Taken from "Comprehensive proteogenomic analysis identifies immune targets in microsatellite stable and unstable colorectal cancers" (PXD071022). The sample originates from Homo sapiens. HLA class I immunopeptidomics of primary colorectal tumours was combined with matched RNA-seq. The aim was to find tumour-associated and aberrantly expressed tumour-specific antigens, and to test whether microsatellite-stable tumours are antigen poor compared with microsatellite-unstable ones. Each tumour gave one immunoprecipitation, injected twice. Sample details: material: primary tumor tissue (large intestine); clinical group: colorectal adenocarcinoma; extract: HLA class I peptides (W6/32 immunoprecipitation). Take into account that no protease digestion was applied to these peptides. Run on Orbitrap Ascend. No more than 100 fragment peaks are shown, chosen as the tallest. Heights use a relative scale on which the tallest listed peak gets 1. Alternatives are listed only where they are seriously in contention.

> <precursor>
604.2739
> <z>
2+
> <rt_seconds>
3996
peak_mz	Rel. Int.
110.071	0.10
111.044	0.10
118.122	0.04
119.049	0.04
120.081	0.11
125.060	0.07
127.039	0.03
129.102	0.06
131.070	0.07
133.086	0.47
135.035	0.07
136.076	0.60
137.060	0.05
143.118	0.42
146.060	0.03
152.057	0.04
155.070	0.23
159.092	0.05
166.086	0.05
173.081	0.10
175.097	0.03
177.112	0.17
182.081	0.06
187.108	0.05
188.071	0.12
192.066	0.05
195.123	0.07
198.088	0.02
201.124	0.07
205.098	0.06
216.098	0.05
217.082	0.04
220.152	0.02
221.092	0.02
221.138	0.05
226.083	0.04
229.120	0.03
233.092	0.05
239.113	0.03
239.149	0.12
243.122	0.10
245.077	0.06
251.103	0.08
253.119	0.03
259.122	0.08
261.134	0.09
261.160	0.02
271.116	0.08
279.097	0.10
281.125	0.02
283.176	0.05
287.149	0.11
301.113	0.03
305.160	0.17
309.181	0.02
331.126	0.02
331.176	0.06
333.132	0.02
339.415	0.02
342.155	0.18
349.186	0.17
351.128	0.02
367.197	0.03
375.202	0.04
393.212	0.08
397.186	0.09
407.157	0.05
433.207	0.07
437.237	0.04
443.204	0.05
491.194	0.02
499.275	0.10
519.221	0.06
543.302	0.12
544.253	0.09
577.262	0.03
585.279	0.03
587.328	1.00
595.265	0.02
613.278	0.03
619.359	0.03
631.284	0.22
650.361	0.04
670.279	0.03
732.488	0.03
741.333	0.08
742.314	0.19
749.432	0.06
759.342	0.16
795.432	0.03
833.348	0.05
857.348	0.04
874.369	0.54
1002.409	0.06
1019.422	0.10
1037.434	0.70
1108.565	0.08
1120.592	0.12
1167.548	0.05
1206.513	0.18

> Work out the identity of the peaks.
205.098 y1; 342.155 y2; 443.204 y3; 544.253 y4; 631.284 y5; 759.342 y6; 874.369 y7; 1037.434 y8; 519.221 y8^2+; 577.262 b5; 613.278 y5-18; 741.333 y6-18; 742.314 y6-17; 857.348 y7-17; 1019.422 y8-18; 143.118 a2; 595.265 precursor-18^2+; 331.126 internal DQS; 407.157 internal YDQ; 110.071 H immonium; 136.076 Y immonium; 159.092 W immonium

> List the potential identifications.
GIYDQSTTHW (99%)

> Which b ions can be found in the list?
b5.